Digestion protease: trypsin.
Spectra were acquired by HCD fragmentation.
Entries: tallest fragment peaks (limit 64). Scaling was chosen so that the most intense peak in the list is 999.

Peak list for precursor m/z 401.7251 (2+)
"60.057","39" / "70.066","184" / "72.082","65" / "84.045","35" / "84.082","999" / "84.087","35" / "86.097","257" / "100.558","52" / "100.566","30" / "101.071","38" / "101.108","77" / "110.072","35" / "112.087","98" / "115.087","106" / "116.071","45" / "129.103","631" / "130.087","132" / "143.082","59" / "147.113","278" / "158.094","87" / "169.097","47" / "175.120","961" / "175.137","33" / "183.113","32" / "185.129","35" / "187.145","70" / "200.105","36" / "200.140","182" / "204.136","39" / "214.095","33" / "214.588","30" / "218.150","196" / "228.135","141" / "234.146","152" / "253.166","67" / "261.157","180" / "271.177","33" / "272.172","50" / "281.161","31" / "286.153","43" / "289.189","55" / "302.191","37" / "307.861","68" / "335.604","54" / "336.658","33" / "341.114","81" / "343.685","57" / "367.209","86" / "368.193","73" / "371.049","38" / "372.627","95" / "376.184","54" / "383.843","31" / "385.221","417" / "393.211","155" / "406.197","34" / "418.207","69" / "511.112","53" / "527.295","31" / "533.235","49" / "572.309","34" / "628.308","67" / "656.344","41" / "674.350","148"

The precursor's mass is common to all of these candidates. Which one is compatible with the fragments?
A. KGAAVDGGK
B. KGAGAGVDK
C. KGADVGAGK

A.

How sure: 99%
Fragment matches:
147.11: y1 +K
204.14: y2 +G
261.16: y3 +G
376.18: y4 +D
674.35: y8
656.34: b8
129.10: y1-H2O
130.09: y1-NH3
169.10: b2-NH3
101.11: a1
393.21: prec-NH3++
72.08: imm V
84.08: imm K-NH3